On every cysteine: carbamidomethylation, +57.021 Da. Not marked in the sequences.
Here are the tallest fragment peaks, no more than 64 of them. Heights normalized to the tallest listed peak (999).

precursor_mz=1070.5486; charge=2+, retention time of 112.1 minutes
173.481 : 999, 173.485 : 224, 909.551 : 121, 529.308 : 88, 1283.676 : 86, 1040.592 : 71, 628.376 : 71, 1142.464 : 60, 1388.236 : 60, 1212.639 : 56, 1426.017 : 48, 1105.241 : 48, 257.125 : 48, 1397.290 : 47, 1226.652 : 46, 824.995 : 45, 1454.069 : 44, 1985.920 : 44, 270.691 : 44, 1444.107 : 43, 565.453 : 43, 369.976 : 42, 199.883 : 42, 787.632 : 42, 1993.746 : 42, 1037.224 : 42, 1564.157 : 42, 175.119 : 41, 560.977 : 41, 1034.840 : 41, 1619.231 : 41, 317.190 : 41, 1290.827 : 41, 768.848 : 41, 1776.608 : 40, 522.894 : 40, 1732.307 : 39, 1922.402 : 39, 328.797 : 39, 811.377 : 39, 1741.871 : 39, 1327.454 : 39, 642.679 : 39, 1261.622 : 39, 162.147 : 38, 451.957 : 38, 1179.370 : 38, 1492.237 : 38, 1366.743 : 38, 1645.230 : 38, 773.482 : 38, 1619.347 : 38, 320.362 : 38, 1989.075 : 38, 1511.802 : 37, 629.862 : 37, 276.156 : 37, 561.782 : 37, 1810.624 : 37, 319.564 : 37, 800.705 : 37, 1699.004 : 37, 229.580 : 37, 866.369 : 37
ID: GAAGVLECVAGDMPAIVSPAVR
Confidence: good
Modifications: only the fixed ones; Theoretical neutral mass: 2139.0816 Da; Error: +0.5 ppm; Intensity explained: 15%; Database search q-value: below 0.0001; Protein's organism: Chlamydomonas reinhardtii
Peak labels:
* 175.119 = y1 +R
* 529.308 = y5
* 628.376 = y6 +V
* 909.551 = y9 +PAI
* 1040.592 = y10 +M
* 1212.639 = y12 +GD
* 1283.676 = y13 +A
* 257.125 = b4

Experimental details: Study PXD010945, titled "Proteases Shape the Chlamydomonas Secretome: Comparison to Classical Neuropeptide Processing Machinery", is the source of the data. The sample is from Chlamydomonas reinhardtii. Soluble secretome of mating Chlamydomonas reinhardtii gametes (plus and minus mixed) was analysed to find proteases and cleaved extracellular matrix proteins such as pherophorins. Proteins were fractionated by SDS-PAGE gel slices and identified by LC-MS/MS. Runs are replicate secretome preparations without a comparison between conditions. Sample details: material: soluble secretome of mating gametes; extract: SDS-PAGE gel slice, tryptic digest. Peptides were generated by digestion with trypsin. Fragmentation by HCD; spectra measured on Orbitrap Fusion.